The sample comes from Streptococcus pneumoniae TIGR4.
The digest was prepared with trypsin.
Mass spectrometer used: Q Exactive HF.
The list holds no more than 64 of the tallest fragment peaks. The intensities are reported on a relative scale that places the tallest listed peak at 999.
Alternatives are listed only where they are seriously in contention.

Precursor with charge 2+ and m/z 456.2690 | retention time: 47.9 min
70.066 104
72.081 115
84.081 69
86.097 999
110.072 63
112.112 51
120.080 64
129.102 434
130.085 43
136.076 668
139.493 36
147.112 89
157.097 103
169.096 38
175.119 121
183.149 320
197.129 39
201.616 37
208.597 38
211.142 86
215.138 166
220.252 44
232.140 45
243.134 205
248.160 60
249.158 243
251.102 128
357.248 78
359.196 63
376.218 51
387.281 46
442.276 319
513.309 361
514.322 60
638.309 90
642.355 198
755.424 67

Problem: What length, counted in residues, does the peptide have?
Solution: 9 residues.

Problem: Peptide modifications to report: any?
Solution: No modification to report.

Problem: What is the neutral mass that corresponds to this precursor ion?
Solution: Applying (m/z − 1.00728) × 2 yields 910.523 Da.

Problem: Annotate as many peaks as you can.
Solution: [(175.12, "y1 +R"), (232.14, "y2 +G"), (442.28, "y4 +PI"), (513.31, "y5 +A"), (642.36, "y6 +E"), (157.10, "b2 +GV"), (129.10, "a2"), (169.10, "AP internal"), (183.15, "PI-CO internal"), (211.14, "PI internal"), (215.14, "IE-CO internal"), (243.13, "IE internal"), (70.07, "imm P"), (72.08, "imm V"), (86.10, "imm L/I")]

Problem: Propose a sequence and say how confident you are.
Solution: GVIEAPIGR [near certain]

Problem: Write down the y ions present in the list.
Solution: y1, y2, y4, y5 and y6.

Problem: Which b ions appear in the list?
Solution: b2.

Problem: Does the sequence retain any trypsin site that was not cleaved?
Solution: None.